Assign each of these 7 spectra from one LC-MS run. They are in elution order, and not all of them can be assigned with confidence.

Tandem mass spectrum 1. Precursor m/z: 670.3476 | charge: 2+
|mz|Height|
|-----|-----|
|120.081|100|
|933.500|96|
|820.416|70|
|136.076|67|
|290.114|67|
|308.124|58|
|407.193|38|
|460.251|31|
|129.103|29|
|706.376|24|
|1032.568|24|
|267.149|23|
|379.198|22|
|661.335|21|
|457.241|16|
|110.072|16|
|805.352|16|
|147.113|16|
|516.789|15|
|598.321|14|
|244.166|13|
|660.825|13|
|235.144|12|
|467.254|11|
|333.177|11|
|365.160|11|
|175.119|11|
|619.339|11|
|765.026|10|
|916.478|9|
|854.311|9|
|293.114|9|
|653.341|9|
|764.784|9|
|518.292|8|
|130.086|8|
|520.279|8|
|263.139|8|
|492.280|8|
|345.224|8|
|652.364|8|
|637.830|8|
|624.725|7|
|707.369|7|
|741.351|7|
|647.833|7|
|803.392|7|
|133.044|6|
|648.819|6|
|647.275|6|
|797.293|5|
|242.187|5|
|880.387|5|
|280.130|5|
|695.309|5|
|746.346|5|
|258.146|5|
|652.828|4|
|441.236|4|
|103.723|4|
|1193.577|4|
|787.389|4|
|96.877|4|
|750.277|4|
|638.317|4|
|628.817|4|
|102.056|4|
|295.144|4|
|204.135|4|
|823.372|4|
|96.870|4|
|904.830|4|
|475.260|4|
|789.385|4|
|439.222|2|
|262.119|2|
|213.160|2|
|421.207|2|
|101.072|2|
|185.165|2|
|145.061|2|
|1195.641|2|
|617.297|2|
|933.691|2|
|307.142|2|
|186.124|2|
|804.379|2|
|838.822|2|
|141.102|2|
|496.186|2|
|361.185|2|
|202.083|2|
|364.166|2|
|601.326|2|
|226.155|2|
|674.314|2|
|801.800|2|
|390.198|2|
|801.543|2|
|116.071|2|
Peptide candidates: {"GSYVLNSTK[Carbamidomethyl]GEK": "toss-up", "GSYVLNSTKGE[Carbamidomethyl]K": "long shot"}
These differ only in where the modification sits.
Peaks accounted for (first sequence):
147.11 y1+
333.18 y3+
518.29 y4+
619.34 y5+
706.38 y6+
820.42 y7+
933.50 y8+
467.25 y8++
1032.57 y9+
516.79 y9++
1195.64 y10+
598.32 y10++
145.06 b2+
308.12 b3+
407.19 b4+
520.28 b5+
1193.58 b11+
129.10 y1-H2O+
130.09 y1-NH3+
258.15 y2-H2O+
601.33 y5-H2O+
803.39 y7-NH3+
916.48 y8-NH3+
290.11 b3-H2O+
617.30 b6-NH3+
280.13 a3+
379.20 a4+
492.28 a5+
185.17 int. VL-CO
202.08 int. NS
213.16 int. VL
235.14 int. YV-CO
263.14 int. YV
102.06 imm. E
136.08 imm. Y

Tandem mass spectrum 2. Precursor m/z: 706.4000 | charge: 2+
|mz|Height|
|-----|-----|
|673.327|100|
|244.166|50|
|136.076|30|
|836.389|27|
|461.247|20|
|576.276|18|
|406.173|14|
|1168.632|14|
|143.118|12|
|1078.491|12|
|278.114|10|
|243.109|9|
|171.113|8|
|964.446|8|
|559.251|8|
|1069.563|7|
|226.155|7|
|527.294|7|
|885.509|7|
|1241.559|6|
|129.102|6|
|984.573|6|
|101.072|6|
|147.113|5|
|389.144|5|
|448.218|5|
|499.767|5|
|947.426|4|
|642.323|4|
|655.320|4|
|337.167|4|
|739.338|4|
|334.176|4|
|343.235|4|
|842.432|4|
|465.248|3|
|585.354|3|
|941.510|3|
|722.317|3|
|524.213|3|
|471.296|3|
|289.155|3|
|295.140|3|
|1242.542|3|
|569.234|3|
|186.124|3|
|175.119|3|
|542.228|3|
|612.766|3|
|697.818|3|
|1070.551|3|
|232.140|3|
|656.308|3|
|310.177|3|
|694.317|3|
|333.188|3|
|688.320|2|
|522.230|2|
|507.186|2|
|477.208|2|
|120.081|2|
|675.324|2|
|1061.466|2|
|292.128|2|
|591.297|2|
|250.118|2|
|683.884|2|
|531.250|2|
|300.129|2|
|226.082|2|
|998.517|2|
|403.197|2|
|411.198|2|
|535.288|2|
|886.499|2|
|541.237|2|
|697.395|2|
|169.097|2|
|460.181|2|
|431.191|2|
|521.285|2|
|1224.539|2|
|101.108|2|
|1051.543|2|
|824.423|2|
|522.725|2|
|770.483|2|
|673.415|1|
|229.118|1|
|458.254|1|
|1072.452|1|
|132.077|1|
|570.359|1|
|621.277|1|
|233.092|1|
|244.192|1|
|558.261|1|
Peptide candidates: {"GGQK[Carbamidomethyl]VDTVVGAVPK": "likely"}
Peaks accounted for:
147.11 y1+
244.17 y2+
343.24 y3+
471.30 y5+
570.36 y6+
770.48 y8+
885.51 y9+
984.57 y10+
585.35 y11++
243.11 b3+
527.29 b5+
642.32 b6+
842.43 b8+
941.51 b9+
998.52 b10+
499.77 b10++
1069.56 b11+
535.29 b11++
1168.63 b12+
129.10 y1-H2O+
226.16 y2-H2O+
226.08 b3-NH3+
411.20 b4-NH3+
824.42 b8-H2O+
1051.54 b11-H2O+
697.40 precursor-H2O++
101.07 imm. Q
101.11 imm. K

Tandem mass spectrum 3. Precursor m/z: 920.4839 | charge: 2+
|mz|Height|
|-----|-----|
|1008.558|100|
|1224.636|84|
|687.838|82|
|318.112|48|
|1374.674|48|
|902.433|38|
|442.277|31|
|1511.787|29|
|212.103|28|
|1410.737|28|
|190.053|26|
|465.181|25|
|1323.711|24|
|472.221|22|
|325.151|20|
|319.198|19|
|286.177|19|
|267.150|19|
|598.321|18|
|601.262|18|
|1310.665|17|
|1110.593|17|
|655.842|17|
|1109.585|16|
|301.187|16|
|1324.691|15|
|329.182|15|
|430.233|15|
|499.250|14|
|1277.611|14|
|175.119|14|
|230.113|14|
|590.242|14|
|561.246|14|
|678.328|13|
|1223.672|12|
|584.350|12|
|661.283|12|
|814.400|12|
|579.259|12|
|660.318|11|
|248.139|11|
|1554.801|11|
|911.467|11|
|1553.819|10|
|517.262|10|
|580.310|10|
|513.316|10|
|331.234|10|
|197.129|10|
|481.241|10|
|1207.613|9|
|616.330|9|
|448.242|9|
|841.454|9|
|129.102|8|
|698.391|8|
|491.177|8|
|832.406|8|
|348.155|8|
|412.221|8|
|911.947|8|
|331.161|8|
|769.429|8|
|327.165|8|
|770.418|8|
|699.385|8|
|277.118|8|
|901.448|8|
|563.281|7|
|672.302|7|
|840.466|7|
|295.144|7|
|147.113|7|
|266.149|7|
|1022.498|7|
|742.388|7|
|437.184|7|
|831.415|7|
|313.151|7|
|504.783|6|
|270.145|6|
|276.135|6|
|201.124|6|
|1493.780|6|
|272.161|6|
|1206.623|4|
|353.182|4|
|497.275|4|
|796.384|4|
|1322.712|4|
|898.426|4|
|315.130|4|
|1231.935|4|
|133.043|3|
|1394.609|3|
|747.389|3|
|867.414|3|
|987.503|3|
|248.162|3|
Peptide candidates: {"GTAVTSVN[Deamidated]TPAAANAAPVAR": "long shot"}
Peaks accounted for:
175.12 y1+
442.28 y4+
513.32 y5+
584.35 y6+
698.39 y7+
769.43 y8+
840.47 y9+
1008.56 y11+
504.78 y11++
1224.64 y13+
1323.71 y14+
1410.74 y15+
1511.79 y16+
841.45 y18++
230.11 b3+
329.18 b4+
430.23 b5+
517.26 b6+
616.33 b7+
832.41 b9+
1206.62 y13-H2O+
1207.61 y13-NH3+
1493.78 y16-H2O+
747.39 y16-H2O++
212.10 b3-H2O+
412.22 b5-H2O+
499.25 b6-H2O+
598.32 b7-H2O+
814.40 b9-H2O+
301.19 a4+
911.47 precursor-H2O++
270.15 int. TPA
272.16 int. TAV

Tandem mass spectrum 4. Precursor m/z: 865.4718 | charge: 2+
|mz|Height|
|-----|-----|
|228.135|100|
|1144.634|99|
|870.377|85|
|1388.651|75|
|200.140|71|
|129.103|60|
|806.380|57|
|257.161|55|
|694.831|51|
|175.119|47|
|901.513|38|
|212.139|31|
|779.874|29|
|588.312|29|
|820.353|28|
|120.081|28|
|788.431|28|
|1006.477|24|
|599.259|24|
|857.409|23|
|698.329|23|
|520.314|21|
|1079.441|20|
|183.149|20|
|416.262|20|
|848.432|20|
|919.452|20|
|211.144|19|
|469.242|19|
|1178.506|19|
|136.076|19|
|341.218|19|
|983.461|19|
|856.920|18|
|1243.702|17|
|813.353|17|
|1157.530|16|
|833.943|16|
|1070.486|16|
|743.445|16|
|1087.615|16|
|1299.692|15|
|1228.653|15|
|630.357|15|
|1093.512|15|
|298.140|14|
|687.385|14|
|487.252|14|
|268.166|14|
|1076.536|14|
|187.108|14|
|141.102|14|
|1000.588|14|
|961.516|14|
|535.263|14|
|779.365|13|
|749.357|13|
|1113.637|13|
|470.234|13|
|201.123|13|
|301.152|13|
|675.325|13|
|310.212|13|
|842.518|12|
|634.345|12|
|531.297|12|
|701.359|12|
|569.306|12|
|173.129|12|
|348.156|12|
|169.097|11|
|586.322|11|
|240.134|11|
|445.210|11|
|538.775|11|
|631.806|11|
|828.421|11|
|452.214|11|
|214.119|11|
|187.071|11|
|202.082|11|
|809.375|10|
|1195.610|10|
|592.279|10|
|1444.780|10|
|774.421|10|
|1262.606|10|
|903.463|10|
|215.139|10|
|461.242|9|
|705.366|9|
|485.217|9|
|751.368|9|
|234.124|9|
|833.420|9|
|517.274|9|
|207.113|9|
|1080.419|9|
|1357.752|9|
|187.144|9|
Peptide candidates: {"VSVSNVGSVLTVGDGIAR": "very likely"}
Mods: none
Error: -4.6 ppm
Explained intensity: 22%
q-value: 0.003
Cleavage: one end was not made by the enzyme
Peaks accounted for:
175.12 y1+
416.26 y4+
531.30 y5+
588.31 y6+
687.39 y7+
788.43 y8+
901.51 y9+
1000.59 y10+
1087.62 y11+
1144.63 y12+
1243.70 y13+
1357.75 y14+
1444.78 y15+
187.11 b2+
487.25 b5+
586.32 b6+
169.10 b2-H2O+
268.17 b3-H2O+
469.24 b5-H2O+
301.15 int. VSN

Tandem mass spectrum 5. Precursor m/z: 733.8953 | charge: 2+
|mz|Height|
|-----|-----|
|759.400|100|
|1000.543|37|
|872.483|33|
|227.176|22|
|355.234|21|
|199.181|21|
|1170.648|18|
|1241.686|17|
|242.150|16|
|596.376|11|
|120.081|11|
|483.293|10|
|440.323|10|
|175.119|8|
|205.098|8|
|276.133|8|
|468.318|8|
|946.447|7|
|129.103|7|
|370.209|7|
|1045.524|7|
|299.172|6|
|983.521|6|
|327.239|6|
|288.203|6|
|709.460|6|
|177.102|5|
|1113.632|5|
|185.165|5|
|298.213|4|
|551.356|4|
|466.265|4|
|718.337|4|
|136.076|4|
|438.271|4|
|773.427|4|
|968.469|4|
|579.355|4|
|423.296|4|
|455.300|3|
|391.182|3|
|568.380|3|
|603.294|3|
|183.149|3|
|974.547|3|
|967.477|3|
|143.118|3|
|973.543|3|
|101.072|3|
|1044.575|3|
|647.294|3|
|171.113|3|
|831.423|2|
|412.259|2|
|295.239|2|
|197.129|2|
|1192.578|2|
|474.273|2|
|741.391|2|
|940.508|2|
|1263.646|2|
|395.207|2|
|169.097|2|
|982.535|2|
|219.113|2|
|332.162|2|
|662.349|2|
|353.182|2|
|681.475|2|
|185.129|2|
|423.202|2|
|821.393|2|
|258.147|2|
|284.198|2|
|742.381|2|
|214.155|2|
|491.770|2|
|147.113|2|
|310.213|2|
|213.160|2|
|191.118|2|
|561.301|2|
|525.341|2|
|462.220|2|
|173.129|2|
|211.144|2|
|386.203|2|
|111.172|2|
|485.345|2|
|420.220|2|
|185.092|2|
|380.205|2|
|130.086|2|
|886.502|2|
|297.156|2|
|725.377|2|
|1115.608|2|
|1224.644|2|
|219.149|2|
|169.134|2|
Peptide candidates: {"TTFAASLSQALQAR at M+2": "toss-up"}
Peaks accounted for:
175.12 y1+
773.43 y7+
886.50 y8+
973.54 y9+
1044.58 y10+
1115.61 y11+
185.09 b2-H2O+
332.16 b3-H2O+
101.07 imm. Q
120.08 imm. F
974.55 y9+ isotope

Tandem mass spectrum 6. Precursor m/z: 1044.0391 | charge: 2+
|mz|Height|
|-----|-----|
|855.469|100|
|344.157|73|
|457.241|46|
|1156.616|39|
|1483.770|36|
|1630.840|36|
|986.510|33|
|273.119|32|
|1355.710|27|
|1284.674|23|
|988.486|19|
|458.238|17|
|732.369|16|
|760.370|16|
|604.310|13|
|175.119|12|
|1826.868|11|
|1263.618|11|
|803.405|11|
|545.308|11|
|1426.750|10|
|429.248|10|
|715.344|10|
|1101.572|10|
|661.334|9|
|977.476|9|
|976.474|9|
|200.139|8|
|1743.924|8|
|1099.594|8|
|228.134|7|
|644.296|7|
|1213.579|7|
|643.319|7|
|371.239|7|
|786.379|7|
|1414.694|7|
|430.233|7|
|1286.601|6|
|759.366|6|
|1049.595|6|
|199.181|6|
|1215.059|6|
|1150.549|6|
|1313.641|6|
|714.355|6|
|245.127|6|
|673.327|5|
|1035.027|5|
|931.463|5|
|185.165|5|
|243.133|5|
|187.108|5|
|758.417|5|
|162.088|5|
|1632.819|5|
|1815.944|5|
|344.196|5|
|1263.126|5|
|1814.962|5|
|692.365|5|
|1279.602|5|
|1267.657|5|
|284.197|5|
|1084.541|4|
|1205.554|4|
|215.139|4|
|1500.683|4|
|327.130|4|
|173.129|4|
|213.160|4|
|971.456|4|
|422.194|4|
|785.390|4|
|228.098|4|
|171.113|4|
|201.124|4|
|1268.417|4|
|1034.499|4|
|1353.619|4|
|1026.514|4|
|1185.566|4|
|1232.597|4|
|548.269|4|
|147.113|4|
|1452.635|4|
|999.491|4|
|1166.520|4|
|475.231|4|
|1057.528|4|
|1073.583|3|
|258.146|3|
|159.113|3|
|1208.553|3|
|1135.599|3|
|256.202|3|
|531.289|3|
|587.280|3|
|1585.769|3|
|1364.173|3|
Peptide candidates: {"[Carbamidomethyl]-SQAIFGAAQGLMPGGVSSPVR": "long shot"}
Peaks accounted for:
175.12 y1+
371.24 y3+
545.31 y5+
758.42 y8+
855.47 y9+
986.51 y10+
1099.59 y11+
1156.62 y12+
1284.67 y13+
1355.71 y14+
1426.75 y15+
1483.77 y16+
1630.84 y17+
1743.92 y18+
1814.96 y19+
273.12 b2+
344.16 b3+
457.24 b4+
604.31 b5+
661.33 b6+
732.37 b7+
803.41 b8+
931.46 b9+
988.49 b10+
1101.57 b11+
1267.66 y13-NH3+
327.13 b3-NH3+
587.28 b5-NH3+
643.32 b6-H2O+
714.36 b7-H2O+
715.34 b7-NH3+
785.39 b8-H2O+
786.38 b8-NH3+
971.46 b10-NH3+
1084.54 b11-NH3+
245.13 a2+
429.25 a4+
1035.03 precursor-H2O++
159.11 int. VS-CO
171.11 int. GL
187.11 int. VS

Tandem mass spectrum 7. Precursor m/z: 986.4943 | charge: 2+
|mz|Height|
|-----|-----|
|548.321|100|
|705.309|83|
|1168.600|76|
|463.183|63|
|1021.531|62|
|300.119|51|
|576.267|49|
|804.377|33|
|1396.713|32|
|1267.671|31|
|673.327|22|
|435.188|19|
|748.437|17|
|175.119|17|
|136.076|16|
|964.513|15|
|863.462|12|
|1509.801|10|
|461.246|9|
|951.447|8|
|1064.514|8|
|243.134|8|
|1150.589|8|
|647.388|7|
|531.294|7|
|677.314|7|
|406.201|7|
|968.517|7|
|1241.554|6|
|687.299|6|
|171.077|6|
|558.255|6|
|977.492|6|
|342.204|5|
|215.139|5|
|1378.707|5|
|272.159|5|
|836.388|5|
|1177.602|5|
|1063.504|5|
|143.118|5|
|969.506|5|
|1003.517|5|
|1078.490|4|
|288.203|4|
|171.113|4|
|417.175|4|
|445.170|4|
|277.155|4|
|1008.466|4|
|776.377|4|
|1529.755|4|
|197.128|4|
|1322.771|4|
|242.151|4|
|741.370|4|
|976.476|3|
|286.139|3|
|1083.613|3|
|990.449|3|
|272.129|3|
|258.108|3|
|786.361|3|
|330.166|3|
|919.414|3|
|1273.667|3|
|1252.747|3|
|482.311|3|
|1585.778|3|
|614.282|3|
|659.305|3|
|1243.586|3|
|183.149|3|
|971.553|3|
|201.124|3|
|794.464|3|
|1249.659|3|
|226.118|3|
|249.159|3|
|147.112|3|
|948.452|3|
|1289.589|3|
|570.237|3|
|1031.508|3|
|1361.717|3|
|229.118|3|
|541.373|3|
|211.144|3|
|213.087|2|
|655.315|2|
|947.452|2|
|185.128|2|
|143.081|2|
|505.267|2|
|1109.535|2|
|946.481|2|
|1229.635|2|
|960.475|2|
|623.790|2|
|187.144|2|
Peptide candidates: {"[Delta:H(2)C(2)]-SGEYLEVFGTDTVPYLR": "very likely"}
Mods: an acetaldehyde adduct on the N-terminus
Error: +5.8 ppm
Explained intensity: 79%
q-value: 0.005
Peaks accounted for:
175.12 y1+
288.20 y2+
548.32 y4+
647.39 y5+
748.44 y6+
863.46 y7+
964.51 y8+
1021.53 y9+
1168.60 y10+
1267.67 y11+
1396.71 y12+
1509.80 y13+
171.08 b2+
300.12 b3+
463.18 b4+
576.27 b5+
705.31 b6+
804.38 b7+
951.45 b8+
1008.47 b9+
531.29 y4-NH3+
1003.52 y9-H2O+
1150.59 y10-H2O+
1249.66 y11-H2O+
1378.71 y12-H2O+
445.17 b4-H2O+
558.26 b5-H2O+
687.30 b6-H2O+
786.36 b7-H2O+
990.45 b9-H2O+
143.08 a2+
435.19 a4+
677.31 a6+
977.49 precursor-H2O++
197.13 int. VP
201.12 int. TV
215.14 int. LE-CO
229.12 int. EV
243.13 int. LE
249.16 int. YL-CO
277.16 int. YL
342.20 int. LEV
505.27 int. YLEV
136.08 imm. Y

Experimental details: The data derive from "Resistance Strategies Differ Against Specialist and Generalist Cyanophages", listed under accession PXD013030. Proteins extracted in 2% SDC with sonication, reduced, alkylated and digested twice with trypsin, desalted on C18 tips; label-free reverse-phase nanoLC (180 min gradient) on a Q Exactive Plus, positive mode, top-10 HCD. The sample: organism: Synechococcus; treatment: cyanophage infection. Peptides were generated by digestion with trypsin. The fragments were produced by HCD.